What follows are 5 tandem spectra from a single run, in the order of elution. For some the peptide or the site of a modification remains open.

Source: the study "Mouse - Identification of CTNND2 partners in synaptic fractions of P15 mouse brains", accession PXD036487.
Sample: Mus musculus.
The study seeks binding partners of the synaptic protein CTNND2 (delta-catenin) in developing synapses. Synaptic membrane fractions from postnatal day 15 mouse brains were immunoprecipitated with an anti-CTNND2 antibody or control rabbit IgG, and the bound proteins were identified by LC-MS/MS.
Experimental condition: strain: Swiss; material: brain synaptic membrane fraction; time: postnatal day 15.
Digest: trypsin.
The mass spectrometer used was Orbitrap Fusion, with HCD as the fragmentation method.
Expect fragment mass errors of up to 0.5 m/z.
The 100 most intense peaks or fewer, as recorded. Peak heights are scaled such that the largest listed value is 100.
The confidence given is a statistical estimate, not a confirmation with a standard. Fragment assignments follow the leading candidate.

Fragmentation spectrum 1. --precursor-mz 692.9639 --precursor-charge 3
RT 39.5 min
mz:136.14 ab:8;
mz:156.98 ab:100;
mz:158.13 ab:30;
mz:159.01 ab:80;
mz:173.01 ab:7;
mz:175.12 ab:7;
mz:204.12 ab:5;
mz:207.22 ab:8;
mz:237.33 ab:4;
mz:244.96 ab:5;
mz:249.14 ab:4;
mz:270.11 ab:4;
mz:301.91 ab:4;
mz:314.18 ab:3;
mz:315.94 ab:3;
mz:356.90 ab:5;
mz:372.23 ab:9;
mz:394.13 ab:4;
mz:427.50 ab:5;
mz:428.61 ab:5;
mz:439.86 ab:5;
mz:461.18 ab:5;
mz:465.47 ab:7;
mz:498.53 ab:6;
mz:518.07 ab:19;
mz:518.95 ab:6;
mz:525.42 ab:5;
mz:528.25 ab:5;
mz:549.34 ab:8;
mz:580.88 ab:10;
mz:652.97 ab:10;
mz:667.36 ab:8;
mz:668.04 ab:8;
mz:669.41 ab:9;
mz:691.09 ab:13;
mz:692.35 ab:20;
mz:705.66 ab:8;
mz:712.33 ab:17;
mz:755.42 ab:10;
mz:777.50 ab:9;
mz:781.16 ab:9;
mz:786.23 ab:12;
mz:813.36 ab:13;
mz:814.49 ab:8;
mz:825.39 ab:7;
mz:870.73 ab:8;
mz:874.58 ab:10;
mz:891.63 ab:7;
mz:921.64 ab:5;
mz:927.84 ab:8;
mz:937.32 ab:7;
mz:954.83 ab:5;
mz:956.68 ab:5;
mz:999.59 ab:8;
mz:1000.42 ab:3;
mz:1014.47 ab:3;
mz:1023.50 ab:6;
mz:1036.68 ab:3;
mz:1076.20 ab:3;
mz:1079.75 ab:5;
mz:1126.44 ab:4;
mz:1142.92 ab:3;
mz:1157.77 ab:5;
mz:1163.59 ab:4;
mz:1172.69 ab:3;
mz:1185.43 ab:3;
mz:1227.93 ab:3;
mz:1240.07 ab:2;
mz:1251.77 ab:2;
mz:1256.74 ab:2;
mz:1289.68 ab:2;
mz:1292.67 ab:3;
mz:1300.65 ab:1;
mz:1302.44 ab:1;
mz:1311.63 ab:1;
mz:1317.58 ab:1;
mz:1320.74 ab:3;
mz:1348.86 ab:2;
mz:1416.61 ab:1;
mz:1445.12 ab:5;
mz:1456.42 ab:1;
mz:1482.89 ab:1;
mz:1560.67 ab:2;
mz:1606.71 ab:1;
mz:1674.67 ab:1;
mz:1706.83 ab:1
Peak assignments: no ion series assigned
Rank 1: none found

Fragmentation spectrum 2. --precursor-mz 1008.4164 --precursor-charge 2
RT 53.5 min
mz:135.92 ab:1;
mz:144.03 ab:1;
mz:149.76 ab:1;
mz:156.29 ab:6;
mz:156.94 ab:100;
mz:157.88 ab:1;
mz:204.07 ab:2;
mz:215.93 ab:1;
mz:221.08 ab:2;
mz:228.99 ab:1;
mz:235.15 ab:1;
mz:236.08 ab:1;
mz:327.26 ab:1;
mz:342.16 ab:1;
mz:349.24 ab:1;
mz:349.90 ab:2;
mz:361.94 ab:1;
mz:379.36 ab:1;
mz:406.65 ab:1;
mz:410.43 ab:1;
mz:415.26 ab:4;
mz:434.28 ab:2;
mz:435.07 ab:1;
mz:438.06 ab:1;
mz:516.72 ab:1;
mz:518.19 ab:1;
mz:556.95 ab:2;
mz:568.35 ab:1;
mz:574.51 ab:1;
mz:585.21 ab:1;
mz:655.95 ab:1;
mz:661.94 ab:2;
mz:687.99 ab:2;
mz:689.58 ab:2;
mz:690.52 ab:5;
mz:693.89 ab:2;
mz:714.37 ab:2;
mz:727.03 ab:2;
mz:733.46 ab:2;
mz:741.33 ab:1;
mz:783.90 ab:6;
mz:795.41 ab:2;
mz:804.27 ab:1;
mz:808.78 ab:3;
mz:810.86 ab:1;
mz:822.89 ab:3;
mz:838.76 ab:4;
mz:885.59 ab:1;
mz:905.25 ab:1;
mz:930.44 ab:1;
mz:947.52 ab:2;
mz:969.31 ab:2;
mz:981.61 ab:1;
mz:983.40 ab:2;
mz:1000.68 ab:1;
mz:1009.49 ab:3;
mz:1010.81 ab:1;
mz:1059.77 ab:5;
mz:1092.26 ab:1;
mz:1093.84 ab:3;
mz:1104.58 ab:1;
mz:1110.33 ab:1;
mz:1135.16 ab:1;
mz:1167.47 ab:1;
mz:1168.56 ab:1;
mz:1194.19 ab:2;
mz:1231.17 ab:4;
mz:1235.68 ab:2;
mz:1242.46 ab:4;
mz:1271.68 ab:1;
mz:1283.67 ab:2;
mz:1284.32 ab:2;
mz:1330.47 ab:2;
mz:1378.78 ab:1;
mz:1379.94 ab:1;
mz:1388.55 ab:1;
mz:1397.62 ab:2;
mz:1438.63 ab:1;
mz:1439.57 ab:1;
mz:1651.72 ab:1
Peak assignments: no ion series assigned
Rank 1: no reliable match

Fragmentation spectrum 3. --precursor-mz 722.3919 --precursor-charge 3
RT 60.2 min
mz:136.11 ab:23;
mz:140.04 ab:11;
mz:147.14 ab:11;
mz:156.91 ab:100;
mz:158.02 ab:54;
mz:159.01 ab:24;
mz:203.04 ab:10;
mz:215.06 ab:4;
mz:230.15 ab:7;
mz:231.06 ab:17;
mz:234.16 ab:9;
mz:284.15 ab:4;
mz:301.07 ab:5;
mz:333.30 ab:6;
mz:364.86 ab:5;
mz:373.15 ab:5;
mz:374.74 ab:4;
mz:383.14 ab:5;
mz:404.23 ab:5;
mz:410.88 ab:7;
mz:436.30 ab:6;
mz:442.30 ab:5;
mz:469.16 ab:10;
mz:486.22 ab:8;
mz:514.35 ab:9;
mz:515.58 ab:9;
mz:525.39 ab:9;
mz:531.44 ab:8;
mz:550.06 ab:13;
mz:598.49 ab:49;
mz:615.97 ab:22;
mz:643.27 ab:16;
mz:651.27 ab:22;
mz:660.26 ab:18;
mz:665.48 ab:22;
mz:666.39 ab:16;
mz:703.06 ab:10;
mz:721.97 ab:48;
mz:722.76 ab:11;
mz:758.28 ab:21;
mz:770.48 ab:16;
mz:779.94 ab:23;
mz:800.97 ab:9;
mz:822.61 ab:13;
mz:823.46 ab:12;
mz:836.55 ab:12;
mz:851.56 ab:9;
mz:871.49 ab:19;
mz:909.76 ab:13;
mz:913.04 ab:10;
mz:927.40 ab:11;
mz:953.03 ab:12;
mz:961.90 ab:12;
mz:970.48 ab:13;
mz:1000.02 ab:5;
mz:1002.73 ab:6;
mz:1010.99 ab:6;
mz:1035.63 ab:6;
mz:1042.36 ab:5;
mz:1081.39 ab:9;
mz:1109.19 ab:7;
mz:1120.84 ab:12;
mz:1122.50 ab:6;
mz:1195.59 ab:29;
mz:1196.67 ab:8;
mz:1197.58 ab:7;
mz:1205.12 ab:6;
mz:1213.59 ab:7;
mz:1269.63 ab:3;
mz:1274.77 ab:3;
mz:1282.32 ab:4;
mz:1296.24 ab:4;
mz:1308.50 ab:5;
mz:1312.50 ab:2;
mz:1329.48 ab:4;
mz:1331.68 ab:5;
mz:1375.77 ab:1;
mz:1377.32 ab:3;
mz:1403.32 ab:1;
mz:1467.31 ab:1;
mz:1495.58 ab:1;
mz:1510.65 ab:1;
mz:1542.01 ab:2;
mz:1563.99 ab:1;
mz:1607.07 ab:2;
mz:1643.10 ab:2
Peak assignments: no ion series assigned
Rank 1: unknown

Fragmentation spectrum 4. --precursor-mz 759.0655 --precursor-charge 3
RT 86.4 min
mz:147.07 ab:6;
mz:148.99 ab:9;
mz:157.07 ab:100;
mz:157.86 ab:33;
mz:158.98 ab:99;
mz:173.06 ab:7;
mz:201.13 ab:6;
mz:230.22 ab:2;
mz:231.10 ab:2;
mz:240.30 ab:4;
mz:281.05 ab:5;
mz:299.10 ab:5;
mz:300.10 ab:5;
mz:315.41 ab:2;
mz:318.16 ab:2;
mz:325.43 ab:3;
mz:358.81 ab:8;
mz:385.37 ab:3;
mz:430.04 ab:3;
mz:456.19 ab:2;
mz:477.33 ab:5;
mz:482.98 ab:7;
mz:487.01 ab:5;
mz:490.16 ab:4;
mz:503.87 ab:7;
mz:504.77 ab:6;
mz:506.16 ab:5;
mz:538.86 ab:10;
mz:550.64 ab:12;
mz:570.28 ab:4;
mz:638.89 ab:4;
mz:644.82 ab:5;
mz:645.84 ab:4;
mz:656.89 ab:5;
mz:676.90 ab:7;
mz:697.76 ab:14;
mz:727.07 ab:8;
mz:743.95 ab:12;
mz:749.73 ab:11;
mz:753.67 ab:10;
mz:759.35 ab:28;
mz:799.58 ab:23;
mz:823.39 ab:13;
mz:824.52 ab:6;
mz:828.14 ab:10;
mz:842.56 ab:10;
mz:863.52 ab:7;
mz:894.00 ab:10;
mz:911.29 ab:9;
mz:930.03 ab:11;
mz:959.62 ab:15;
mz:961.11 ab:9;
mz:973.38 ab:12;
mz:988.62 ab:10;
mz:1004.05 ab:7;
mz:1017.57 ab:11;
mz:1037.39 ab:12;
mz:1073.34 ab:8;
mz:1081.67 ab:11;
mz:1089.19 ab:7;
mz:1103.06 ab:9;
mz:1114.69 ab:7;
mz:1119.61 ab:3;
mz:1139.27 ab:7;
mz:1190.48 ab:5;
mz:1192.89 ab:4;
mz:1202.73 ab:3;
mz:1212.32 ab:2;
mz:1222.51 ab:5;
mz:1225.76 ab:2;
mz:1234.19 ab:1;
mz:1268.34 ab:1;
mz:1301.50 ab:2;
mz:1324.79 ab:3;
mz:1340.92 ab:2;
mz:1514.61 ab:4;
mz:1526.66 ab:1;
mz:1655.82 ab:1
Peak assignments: no ion series assigned
Rank 1: no confident match

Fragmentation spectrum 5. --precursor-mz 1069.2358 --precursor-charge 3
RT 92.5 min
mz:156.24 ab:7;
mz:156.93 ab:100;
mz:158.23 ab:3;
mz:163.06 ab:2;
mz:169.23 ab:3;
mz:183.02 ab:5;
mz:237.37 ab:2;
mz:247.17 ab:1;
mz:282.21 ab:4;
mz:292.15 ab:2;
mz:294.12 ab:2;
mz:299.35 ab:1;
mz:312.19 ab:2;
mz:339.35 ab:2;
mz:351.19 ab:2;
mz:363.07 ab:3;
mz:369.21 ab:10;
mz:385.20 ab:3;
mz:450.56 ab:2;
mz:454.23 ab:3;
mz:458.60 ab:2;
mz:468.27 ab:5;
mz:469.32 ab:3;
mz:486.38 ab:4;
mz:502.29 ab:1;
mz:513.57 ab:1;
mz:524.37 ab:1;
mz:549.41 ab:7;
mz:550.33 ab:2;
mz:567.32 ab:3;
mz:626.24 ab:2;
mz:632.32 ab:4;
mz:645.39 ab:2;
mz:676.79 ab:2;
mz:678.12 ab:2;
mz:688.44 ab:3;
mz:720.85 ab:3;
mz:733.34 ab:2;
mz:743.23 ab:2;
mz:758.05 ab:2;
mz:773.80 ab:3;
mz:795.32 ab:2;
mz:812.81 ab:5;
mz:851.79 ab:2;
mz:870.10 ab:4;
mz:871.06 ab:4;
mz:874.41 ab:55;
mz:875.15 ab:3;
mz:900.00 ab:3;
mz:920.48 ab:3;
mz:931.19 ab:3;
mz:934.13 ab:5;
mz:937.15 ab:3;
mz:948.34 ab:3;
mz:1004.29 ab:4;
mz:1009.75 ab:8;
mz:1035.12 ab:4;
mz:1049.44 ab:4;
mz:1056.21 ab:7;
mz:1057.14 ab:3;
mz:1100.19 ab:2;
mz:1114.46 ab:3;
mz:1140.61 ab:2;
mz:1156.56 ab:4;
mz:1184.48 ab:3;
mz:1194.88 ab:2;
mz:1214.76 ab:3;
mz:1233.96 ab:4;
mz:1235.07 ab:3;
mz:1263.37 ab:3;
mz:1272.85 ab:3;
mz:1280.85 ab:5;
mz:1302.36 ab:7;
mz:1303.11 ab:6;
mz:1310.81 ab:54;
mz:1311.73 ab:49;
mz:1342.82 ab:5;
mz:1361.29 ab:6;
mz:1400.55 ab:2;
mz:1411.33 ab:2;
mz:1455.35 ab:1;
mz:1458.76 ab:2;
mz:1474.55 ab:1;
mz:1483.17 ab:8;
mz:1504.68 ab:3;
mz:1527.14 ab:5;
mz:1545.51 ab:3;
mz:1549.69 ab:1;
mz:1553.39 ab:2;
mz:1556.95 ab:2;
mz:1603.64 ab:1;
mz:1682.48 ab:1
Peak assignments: no ion series assigned
Rank 1: unidentified